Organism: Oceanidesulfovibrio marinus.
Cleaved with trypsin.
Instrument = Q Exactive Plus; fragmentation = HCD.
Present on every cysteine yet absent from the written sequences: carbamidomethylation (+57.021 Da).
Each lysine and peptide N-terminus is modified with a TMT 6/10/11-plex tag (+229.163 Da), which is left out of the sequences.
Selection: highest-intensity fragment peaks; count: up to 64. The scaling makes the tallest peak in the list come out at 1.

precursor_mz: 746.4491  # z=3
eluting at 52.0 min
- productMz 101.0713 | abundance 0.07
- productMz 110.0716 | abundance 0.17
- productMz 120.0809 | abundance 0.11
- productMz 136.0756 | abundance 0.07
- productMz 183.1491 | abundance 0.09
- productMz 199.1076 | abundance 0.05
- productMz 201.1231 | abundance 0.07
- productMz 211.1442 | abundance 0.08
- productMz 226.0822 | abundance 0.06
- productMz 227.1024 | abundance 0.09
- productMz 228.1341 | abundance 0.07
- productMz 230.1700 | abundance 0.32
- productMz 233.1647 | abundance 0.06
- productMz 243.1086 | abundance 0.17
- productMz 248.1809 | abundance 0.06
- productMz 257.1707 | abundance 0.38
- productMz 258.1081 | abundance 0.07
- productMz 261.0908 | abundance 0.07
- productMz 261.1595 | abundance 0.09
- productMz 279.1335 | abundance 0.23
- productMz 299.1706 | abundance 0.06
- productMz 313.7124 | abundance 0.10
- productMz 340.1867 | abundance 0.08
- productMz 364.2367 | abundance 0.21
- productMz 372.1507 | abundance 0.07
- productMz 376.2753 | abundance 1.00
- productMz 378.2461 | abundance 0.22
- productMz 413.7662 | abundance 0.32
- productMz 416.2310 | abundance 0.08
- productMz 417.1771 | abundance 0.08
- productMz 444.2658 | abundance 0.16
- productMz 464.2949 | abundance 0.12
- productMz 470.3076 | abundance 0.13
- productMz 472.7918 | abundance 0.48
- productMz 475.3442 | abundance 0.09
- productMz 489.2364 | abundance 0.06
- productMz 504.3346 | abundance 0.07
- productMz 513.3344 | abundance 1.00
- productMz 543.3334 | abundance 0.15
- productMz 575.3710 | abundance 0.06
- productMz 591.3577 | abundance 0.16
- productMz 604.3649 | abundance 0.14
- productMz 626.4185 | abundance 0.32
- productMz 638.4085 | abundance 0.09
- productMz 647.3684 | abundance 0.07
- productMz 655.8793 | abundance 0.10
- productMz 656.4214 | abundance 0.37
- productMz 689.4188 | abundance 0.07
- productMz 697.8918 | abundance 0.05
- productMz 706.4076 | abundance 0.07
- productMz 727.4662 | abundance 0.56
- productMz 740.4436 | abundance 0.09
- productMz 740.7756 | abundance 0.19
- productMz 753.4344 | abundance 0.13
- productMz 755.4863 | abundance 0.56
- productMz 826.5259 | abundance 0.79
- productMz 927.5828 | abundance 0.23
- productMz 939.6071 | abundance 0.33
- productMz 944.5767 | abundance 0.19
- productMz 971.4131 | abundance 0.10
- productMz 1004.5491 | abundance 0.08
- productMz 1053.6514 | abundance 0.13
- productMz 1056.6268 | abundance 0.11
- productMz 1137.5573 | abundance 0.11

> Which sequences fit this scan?
- VDVLVALNQETVTLHK | 99%

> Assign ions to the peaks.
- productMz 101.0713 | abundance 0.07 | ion imm(Q)
- productMz 110.0716 | abundance 0.17 | ion imm(H)
- productMz 120.0809 | abundance 0.11 | ion unassigned
- productMz 136.0756 | abundance 0.07 | ion unassigned
- productMz 183.1491 | abundance 0.09 | ion unassigned
- productMz 199.1076 | abundance 0.05 | ion unassigned
- productMz 201.1231 | abundance 0.07 | ion internal-TV
- productMz 211.1442 | abundance 0.08 | ion unassigned
- productMz 226.0822 | abundance 0.06 | ion unassigned
- productMz 227.1024 | abundance 0.09 | ion unassigned
- productMz 228.1341 | abundance 0.07 | ion internal-LN
- productMz 230.1700 | abundance 0.32 | ion intact tag
- productMz 233.1647 | abundance 0.06 | ion unassigned
- productMz 243.1086 | abundance 0.17 | ion internal-NQ
- productMz 248.1809 | abundance 0.06 | ion unassigned
- productMz 257.1707 | abundance 0.38 | ion y2^2
- productMz 258.1081 | abundance 0.07 | ion internal-QE
- productMz 261.0908 | abundance 0.07 | ion unassigned
- productMz 261.1595 | abundance 0.09 | ion unassigned
- productMz 279.1335 | abundance 0.23 | ion unassigned
- productMz 299.1706 | abundance 0.06 | ion internal-ALN
- productMz 313.7124 | abundance 0.10 | ion y3^2
- productMz 340.1867 | abundance 0.08 | ion unassigned
- productMz 364.2367 | abundance 0.21 | ion y4^2
- productMz 372.1507 | abundance 0.07 | ion internal-NQE
- productMz 376.2753 | abundance 1.00 | ion y1
- productMz 378.2461 | abundance 0.22 | ion unassigned
- productMz 413.7662 | abundance 0.32 | ion y5^2
- productMz 416.2310 | abundance 0.08 | ion unassigned
- productMz 417.1771 | abundance 0.08 | ion unassigned
- productMz 444.2658 | abundance 0.16 | ion b2
- productMz 464.2949 | abundance 0.12 | ion y6^2
- productMz 470.3076 | abundance 0.13 | ion unassigned
- productMz 472.7918 | abundance 0.48 | ion unassigned
- productMz 475.3442 | abundance 0.09 | ion unassigned
- productMz 489.2364 | abundance 0.06 | ion unassigned
- productMz 504.3346 | abundance 0.07 | ion unassigned
- productMz 513.3344 | abundance 1.00 | ion y2
- productMz 543.3334 | abundance 0.15 | ion b3
- productMz 575.3710 | abundance 0.06 | ion unassigned
- productMz 591.3577 | abundance 0.16 | ion unassigned
- productMz 604.3649 | abundance 0.14 | ion unassigned
- productMz 626.4185 | abundance 0.32 | ion y3
- productMz 638.4085 | abundance 0.09 | ion b4-18
- productMz 647.3684 | abundance 0.07 | ion unassigned
- productMz 655.8793 | abundance 0.10 | ion unassigned
- productMz 656.4214 | abundance 0.37 | ion b4
- productMz 689.4188 | abundance 0.07 | ion unassigned
- productMz 697.8918 | abundance 0.05 | ion y10-17^2
- productMz 706.4076 | abundance 0.07 | ion y10^2
- productMz 727.4662 | abundance 0.56 | ion y4
- productMz 740.4436 | abundance 0.09 | ion precursor-18^3
- productMz 740.7756 | abundance 0.19 | ion precursor-17^3
- productMz 753.4344 | abundance 0.13 | ion unassigned
- productMz 755.4863 | abundance 0.56 | ion b5
- productMz 826.5259 | abundance 0.79 | ion b6
- productMz 927.5828 | abundance 0.23 | ion y6
- productMz 939.6071 | abundance 0.33 | ion b7
- productMz 944.5767 | abundance 0.19 | ion unassigned
- productMz 971.4131 | abundance 0.10 | ion unassigned
- productMz 1004.5491 | abundance 0.08 | ion unassigned
- productMz 1053.6514 | abundance 0.13 | ion b8
- productMz 1056.6268 | abundance 0.11 | ion y7
- productMz 1137.5573 | abundance 0.11 | ion unassigned